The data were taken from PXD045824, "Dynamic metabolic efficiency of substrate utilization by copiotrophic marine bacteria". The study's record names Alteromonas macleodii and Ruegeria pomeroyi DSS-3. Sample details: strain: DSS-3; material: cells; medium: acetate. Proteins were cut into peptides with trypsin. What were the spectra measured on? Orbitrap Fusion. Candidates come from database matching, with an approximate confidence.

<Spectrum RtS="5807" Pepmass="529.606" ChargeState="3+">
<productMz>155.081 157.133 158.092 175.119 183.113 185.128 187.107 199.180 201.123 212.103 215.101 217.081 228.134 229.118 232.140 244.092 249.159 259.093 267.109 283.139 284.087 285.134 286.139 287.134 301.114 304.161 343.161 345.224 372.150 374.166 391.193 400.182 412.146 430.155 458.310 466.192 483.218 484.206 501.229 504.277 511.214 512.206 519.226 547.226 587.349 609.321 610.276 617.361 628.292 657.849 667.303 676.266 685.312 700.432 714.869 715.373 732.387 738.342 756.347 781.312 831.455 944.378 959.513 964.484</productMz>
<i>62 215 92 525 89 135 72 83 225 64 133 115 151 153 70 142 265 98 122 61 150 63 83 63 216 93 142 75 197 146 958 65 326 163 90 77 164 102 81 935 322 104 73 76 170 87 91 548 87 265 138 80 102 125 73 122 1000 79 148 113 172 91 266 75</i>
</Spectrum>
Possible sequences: {"EGDQVVGAVDLISER": "very high"}
Modifications: none | Calculated mass: 1585.7948 Da | Share of listed intensity explained: 70% | Residues the ladder does not order: E1-Q4
Identified fragments: 158.092: y1-NH3, 175.119: y1, 183.113: IS-H2O internal, 187.107: VD-CO internal, 201.123: IS internal, 215.101: VD internal, 217.081: SE internal, 228.134: QV internal, 229.118: DL internal, 244.092: DQ internal, 284.087: b3-H2O, 286.139: AVD internal, 287.134: y2-NH3, 301.114: GDQ internal, 304.161: y2, 343.161: DQV internal, 374.166: y3-NH3, 391.193: y3, 400.182: GDQV internal, 412.146: b4-H2O, 430.155: b4, 504.277: y4, 511.214: b5-H2O, 610.276: b6-H2O, 617.361: y5, 628.292: b6, 667.303: b7-H2O, 685.312: b7, 732.387: y6, 738.342: b8-H2O, 756.347: b8, 831.455: y7, 959.513: y9